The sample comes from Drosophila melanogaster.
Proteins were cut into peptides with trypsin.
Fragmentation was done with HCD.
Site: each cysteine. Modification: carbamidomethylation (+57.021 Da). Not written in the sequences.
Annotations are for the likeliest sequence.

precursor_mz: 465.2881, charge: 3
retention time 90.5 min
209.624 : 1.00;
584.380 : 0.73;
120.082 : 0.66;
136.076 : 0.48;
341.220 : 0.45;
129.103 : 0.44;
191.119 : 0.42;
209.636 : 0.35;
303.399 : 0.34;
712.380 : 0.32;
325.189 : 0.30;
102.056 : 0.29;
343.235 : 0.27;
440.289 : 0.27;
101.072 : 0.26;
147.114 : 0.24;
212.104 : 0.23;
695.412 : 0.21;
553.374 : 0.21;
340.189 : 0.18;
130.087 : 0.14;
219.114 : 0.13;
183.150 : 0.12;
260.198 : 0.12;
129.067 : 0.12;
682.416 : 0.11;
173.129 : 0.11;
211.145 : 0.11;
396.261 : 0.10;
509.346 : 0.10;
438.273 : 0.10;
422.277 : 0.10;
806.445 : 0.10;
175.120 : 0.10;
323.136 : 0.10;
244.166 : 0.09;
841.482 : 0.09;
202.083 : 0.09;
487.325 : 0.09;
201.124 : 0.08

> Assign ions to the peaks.
584.380 = y5 | 341.220 = int. NLL | 129.103 = y1-H2O | 325.189 = int. PNL | 102.056 = imm(E) | 343.235 = b3 | 440.289 = b4 | 101.072 = imm(Q) | 147.114 = y1 | 695.412 = y6-NH3 | 553.374 = b5 | 340.189 = int. PLE | 130.087 = y1-NH3 | 260.198 = y2 | 682.416 = b6 | 438.273 = int. PNLL | 422.277 = b4-H2O | 244.166 = y4++ | 841.482 = y7 | 487.325 = y4

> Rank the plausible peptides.
- KTIPLEQPNLLK: high, 99%

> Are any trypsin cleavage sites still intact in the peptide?
Yes; the enzyme missed 1, after K1.

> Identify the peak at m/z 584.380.
m/z 584.380 is due to y5, that is, the last 5 residues (PNLLK), charge 1+.